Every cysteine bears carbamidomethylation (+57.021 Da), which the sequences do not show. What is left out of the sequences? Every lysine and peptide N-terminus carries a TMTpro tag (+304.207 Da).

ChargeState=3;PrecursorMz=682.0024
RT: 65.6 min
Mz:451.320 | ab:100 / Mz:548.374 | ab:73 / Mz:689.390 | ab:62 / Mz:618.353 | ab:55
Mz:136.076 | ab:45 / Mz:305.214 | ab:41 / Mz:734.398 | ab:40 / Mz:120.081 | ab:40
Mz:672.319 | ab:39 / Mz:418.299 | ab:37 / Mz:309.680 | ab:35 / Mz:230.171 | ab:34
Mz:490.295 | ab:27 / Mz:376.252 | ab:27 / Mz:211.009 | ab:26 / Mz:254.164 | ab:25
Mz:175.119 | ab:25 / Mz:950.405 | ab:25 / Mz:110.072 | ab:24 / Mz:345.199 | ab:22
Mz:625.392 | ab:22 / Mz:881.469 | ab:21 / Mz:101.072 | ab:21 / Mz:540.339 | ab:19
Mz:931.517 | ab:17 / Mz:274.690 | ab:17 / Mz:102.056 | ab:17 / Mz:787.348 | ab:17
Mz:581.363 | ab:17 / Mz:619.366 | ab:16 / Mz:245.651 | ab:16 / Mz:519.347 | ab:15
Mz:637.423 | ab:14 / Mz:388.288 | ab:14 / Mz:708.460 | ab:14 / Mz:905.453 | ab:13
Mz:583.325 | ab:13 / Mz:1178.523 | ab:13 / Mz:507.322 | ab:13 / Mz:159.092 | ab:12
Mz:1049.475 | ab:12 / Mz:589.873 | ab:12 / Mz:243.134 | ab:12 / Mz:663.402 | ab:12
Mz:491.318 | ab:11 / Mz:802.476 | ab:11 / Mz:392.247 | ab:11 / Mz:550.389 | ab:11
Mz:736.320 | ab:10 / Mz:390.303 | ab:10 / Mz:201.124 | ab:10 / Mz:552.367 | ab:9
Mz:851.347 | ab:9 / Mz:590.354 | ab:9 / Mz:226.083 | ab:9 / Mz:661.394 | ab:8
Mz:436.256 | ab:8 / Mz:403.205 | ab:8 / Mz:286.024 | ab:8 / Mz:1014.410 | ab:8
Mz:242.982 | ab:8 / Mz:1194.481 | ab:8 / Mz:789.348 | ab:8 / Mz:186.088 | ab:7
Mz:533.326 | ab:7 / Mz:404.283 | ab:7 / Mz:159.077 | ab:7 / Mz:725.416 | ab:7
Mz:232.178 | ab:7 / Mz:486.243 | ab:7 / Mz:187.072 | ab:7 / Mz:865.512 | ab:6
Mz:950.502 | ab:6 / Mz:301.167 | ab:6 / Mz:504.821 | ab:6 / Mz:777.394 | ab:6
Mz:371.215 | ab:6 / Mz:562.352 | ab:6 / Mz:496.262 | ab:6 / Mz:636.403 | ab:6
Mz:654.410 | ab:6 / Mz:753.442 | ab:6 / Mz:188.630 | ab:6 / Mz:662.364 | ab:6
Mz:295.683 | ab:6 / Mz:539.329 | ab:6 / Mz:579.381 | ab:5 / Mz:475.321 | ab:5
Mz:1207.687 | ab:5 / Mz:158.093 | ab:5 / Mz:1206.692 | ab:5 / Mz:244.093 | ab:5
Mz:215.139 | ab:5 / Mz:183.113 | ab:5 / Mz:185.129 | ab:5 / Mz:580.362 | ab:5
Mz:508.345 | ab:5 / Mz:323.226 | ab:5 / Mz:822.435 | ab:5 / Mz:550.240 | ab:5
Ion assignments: 689.390 [b4], 618.353 [b3], 136.076 [imm. Y], 305.214 [intact tag], 672.319 [y5-CH4SO], 490.295 [b2], 376.252 [b1], 175.119 [y1], 950.405 [y7-CH4SO], 101.072 [imm. Q], 931.517 [b6], 102.056 [imm. E], 787.348 [y6-CH4SO], 1178.523 [y9-CH4SO], 159.092 [imm. W], 1049.475 [y8-CH4SO], 802.476 [b5], 736.320 [y5], 851.347 [y6], 590.354 [a3], 661.394 [a4], 403.205 [y3], 1014.410 [y7], 486.243 [y4-CH4SO], 158.093 [y1-NH3], 550.240 [y4]
Proposed sequence: ANQALEVYDWM[Oxidation]NNR
Confidence: high, 99%
PTMs: oxidation on M11; Formula: C82[13C]7H135N23[15N]2O28S; Theoretical neutral mass: 2042.9805 Da; Precursor neutral mass: 2042.985 Da; Stretches of unproven order: none

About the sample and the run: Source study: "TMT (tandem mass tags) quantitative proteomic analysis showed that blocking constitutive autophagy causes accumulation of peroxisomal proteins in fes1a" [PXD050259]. The analysed material came from Arabidopsis thaliana. The sample: material: seedlings; medium: MS solid medium. Digestion of the proteins employed trypsin. Tandem mass spectra were obtained on Q Exactive HF by means of HCD fragmentation.